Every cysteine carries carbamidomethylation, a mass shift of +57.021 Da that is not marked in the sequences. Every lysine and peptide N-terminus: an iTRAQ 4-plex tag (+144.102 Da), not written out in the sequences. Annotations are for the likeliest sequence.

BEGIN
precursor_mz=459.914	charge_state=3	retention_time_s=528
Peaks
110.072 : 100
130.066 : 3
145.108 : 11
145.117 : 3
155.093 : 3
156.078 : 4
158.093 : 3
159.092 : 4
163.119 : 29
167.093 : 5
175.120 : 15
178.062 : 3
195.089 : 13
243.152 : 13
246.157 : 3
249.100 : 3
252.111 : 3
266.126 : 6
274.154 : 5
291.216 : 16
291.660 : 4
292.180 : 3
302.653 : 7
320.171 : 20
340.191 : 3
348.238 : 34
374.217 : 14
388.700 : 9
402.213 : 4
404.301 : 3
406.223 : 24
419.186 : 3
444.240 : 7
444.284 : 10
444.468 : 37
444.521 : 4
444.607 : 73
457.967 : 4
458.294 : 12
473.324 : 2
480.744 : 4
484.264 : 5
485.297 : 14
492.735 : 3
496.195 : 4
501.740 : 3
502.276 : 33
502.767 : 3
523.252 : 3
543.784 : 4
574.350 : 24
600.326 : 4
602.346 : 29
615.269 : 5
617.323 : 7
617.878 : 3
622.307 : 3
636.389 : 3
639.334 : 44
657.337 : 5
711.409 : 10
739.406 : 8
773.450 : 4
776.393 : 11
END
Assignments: 175.120 -> y1 +R | 374.217 -> y3 +AQ | 502.276 -> y4 +Q | 639.334 -> y5 +H | 320.171 -> y5²⁺ | 776.393 -> y6 +H | 388.700 -> y6²⁺ | 543.784 -> y10²⁺ | 292.180 -> b1 +F | 406.223 -> b3 +GG | 602.346 -> b5 +PV | 739.406 -> b6 +H | 502.767 -> b8²⁺ +HQ | 158.093 -> y1-NH3 | 484.264 -> y4-H2O | 622.307 -> y5-NH3 | 574.350 -> a5 | 711.409 -> a6 | 266.126 -> int HQ | 110.072 -> immonium H | 145.108 -> cleaved tag
ID: FGGPVHHQAQR
How sure: near certain
Modified residues: only the fixed ones; Formula: C58[13C]3H92N21[15N]O15; Share of listed intensity explained: 50%; From protein: ELAV-like protein 1 (ELAVL1, Q15717); Taxon: Homo sapiens; Order taken from the database: P4-V5, A9-Q10

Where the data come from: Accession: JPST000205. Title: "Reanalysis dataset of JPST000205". The sample was sourced from Homo sapiens. Sample details: strain: HCT116; material: cells; health: colorectal cancer; itraq mix: metastatic clone (116, 117) vs non-metastatic parent clone (114, 115). Digestion: trypsin. Recorded on LTQ Orbitrap Velos.